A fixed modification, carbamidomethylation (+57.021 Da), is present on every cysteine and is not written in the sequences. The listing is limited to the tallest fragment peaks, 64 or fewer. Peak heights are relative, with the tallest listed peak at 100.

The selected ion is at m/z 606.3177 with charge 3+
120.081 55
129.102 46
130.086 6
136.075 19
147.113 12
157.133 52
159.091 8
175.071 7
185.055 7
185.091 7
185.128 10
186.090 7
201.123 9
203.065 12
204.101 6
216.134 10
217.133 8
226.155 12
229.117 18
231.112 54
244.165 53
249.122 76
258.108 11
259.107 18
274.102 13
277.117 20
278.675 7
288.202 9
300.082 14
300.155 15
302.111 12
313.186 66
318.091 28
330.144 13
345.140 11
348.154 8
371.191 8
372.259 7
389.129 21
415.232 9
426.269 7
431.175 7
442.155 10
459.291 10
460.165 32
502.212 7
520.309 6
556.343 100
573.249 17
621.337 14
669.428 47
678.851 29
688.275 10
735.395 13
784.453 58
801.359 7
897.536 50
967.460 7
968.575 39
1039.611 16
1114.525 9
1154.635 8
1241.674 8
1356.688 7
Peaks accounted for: 147.113: y(1), 244.165: y(2), 372.259: y(3), 459.291: y(4), 556.343: y(5), 278.675: y(5)^2, 669.428: y(6), 784.453: y(7), 897.536: y(8), 968.575: y(9), 1039.611: y(10), 520.309: y(10)^2, 1154.635: y(11), 1241.674: y(12), 621.337: y(12)^2, 1356.688: y(13), 678.851: y(13)^2, 735.395: y(14)^2, 277.117: b(2), 348.154: b(3), 129.102: y(1)-18, 130.086: y(1)-17, 226.155: y(2)-18, 259.107: b(2)-18, 330.144: b(3)-18, 249.122: a(2), 157.133: AI-28 internal, 175.071: DS-28 internal, 185.055: DS-18 internal, 185.091: PS internal, 185.128: AI internal, 201.123: ID-28 internal, 203.065: DS internal, 216.134: SK internal, 229.117: ID internal, 258.108: DAA internal, 274.102: SDA internal, 300.082: DSD-18 internal, 300.155: AID internal, 313.186: PSK internal, 318.091: DSD internal, 345.140: SDAA internal, 371.191: DAAL internal, 389.129: DSDA internal, 426.269: LPSK internal, 431.175: IDSD internal, 120.081: F immonium
Sequences that fit:
1. EFAIDSDAALDLPSKPK (99%)
Mods: none
Precursor mass error: +3.2 ppm
Matched intensity: 82%
Backbone bonds with an ion: 15 of 16
Observed mass: 1815.931 Da

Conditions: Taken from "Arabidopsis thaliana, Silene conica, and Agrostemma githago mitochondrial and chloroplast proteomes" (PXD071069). Recorded for this sample: organism: Arabidopsis thaliana; strain: Col-0; material: purified chloroplasts from rosette leaves; time: about 9 weeks after sowing; medium: potting mix, short day (10 h light); extract: PreOmics iST lysis, S-trap tryptic digest. Digest: trypsin. Instrument: Q Exactive HF, HCD.